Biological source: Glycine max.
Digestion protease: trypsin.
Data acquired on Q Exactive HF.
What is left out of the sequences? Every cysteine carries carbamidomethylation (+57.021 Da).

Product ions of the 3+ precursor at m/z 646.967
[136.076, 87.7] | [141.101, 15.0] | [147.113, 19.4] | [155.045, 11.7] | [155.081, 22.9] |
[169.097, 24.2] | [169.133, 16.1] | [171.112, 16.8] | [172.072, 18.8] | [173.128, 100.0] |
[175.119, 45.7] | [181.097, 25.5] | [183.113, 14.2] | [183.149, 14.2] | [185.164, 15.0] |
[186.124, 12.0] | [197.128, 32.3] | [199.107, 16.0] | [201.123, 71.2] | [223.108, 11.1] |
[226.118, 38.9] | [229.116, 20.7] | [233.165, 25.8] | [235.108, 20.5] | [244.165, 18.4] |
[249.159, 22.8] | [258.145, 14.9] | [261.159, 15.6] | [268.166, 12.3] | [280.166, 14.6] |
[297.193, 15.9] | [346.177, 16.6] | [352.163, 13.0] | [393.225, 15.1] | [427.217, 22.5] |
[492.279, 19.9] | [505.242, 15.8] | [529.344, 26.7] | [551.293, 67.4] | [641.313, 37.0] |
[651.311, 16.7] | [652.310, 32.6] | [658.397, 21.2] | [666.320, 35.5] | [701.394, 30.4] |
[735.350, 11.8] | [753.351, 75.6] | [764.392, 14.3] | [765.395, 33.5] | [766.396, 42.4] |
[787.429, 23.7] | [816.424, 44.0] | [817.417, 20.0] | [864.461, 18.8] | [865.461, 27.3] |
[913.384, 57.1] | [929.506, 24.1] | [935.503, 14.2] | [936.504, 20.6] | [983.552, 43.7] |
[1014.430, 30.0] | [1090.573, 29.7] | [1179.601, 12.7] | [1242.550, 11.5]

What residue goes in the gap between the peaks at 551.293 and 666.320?
Measured gap 115.027 versus residue mass 115.027: a match to aspartate (D).

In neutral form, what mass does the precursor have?
It comes to 1937.879 Da, via (m/z − 1.00728) × 3.

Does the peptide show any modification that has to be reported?
No, nothing to report.

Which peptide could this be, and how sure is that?
GNPTVEVDLTCSDGTFAR
Conf.: 0.99
Lower-ranked matches: none

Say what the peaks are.
m/z 175.119: y1
m/z 393.225: y3
m/z 551.293: y5
m/z 666.320: y6
m/z 753.351: y7
m/z 913.384: y8
m/z 1014.430: y9
m/z 1242.550: y11
m/z 172.072: b2
m/z 155.045: b2-NH3
m/z 352.163: b4-H2O
m/z 427.217: int(PTVE)
m/z 641.313: int(PTVEVD)